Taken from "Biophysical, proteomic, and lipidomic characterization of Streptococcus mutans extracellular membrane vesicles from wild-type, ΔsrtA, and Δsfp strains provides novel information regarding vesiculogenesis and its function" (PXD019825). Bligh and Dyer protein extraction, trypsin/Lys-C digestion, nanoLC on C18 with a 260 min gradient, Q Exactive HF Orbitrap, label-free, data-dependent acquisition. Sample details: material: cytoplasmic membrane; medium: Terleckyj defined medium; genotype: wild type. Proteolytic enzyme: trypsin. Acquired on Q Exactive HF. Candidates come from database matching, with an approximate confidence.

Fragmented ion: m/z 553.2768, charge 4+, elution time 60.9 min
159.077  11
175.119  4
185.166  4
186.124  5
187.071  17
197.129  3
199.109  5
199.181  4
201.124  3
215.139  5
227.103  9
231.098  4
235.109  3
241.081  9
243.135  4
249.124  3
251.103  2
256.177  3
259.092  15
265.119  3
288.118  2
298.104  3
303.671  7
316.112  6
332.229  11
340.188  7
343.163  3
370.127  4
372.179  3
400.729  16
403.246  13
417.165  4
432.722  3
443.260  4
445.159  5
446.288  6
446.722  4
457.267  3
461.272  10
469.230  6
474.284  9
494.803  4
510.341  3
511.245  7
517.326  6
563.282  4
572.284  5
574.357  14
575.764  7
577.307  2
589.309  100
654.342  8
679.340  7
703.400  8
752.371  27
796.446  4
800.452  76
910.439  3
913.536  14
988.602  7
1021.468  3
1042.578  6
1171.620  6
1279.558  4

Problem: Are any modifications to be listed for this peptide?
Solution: No, there is none to report.

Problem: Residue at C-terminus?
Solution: Residue: lysine (K).

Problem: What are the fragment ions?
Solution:
y3 +GKK 332.229
y4 +E 461.272
y5 +L 574.357
y6 +E 703.400
y7 +P 800.452
y7^2+ 400.729
y8 +L 913.536
y8^2+ 457.267
y9 +E 1042.578
y10 +E 1171.620
y12^2+ +GE 679.340
b2 +RV 256.177
b3 +F 403.246
b4 +A 474.284
b5 +D 589.309
b6 +Y 752.371
b8 +TG 910.439
y4-18 443.260
y10-18^2+ 577.307
b5-17 572.284
b8-18^2+ 446.722
b9-18 1021.468
b9-18^2+ 511.245
b10-18^2+ 575.764
b11-18 1279.558
a4 446.288
int. TG 159.077
int. GK 186.124
int. AD 187.071
int. PE-28 199.109
int. EL-28 215.139
int. PE 227.103
int. EE-28 231.098
int. EE-18 241.081
int. EL 243.135
int. EE 259.092
int. YT 265.119
int. TGE 288.118
int. GEE-18 298.104
int. GEE 316.112
int. ELP 340.188
int. EEL 372.179
int. TGEE 417.165
int. GEEE 445.159
int. EELP 469.230
int. PELEGK 654.342

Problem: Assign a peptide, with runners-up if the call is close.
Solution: {"RVFADYTGEEELPELEGKK": "90%"}

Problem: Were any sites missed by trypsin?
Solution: 2: after R1 and K18.

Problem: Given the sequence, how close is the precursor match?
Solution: By calculation the m/z is 553.2798, which means an error of -5.5 ppm.

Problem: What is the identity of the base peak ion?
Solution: The identity of the m/z 589.309 peak is b5: the first 5 residues (RVFAD), charge 1+.